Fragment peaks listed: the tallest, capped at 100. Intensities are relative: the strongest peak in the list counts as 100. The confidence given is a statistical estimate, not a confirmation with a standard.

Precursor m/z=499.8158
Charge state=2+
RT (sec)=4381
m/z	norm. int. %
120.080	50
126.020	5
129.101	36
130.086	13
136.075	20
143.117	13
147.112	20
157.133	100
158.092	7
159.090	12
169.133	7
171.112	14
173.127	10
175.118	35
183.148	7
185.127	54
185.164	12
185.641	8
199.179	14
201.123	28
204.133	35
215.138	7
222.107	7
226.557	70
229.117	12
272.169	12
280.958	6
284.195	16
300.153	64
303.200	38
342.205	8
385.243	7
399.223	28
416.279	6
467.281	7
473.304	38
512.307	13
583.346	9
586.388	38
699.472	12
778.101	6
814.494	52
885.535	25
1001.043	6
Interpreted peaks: {"y_1 +K": 147.112, "y_2 +G": 204.133, "y_3 +V": 303.200, "y_4 +L": 416.279, "y_6 +VA": 586.388, "y_7 +L": 699.472, "y_8 +D": 814.494, "y_9 +A": 885.535, "b_2 +LA": 185.127, "b_3 +D": 300.153, "b_5 +LV": 512.307, "b_6 +A": 583.346, "y_1-H2O": 129.101, "y_1-NH3": 130.086, "a_2": 157.133, "int(VA-CO)": 143.117, "int(VA)": 171.112, "int(DL-CO)": 201.123, "int(DL)": 229.117, "int(LVA)": 284.195, "int(ADLV)": 399.223}
Suggested sequence: LADLVALVGK
Reliability: near certain
Mods: none | Matched intensity: 63% | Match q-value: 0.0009 | Measured neutral mass: 997.617 Da | Residues whose order the peaks leave open: none

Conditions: Sample conditions: material: tomb wall material. Digest: trypsin. How were the spectra acquired? On Orbitrap Exploris 480, using HCD.